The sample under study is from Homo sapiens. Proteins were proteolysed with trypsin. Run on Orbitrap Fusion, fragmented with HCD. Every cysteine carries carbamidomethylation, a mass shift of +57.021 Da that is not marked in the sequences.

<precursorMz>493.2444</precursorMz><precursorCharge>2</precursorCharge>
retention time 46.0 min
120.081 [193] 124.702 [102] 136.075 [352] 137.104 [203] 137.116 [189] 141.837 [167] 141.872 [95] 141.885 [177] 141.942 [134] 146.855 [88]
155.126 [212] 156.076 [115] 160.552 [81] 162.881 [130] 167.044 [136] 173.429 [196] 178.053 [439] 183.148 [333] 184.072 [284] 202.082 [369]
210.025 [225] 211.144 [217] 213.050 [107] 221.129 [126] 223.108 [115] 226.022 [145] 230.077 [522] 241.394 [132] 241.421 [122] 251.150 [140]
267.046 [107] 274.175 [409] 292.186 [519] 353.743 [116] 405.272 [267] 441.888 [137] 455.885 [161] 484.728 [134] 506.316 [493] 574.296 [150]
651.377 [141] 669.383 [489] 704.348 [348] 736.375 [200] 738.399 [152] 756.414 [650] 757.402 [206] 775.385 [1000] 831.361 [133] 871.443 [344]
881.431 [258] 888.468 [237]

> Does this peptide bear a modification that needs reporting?
Yes. Mods: a heavy SILAC label on K8.

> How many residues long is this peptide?
8 amino acid residues.

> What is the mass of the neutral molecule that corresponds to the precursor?
With 1.00728 as the proton mass, (m/z − 1.00728) × 2 = 984.474 Da.

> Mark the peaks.
155.126 -> y1 +K[Label:13C(6)15N(2)]; 292.186 -> y2 +H; 405.272 -> y3 +L; 506.316 -> y4 +T; 669.383 -> y5 +Y; 756.414 -> y6 +S; 871.443 -> y7 +D; 230.077 -> b2 +ND; 831.361 -> b7; 137.116 -> y1-H2O; 274.175 -> y2-H2O; 651.377 -> y5-H2O; 738.399 -> y6-H2O; 213.050 -> b2-NH3; 202.082 -> a2; 484.728 -> parent-NH3(2+); 136.075 -> Y immonium

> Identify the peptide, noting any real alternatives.
NDSYTLHK[Label:13C(6)15N(2)] (99%)